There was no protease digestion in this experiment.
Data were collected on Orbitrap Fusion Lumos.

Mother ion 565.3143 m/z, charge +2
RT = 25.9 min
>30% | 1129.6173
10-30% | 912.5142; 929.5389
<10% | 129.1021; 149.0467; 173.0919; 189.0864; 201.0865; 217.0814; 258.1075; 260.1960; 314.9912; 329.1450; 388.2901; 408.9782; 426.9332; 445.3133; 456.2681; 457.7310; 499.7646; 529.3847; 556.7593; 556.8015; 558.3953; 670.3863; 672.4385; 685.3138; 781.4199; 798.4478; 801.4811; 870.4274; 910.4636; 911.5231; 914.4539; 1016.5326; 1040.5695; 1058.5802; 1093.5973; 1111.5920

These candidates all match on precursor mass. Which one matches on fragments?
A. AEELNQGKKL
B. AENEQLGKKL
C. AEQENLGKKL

Which one? C, AEQENLGKKL.

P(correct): 99%
Labelled peaks:
- 260.20: y2
- 388.29: y3
- 445.31: y4
- 558.40: y5
- 672.44: y6
- 801.48: y7
- 929.54: y8
- 1058.58: y9
- 201.09: b2
- 329.15: b3
- 685.31: b6
- 870.43: b8
- 499.76: b9(2+)
- 911.52: y8-18
- 912.51: y8-17
- 456.27: y8-18(2+)
- 1040.57: y9-18
- 173.09: a2
- 556.80: precursor-17(2+)
- 1129.62: precursor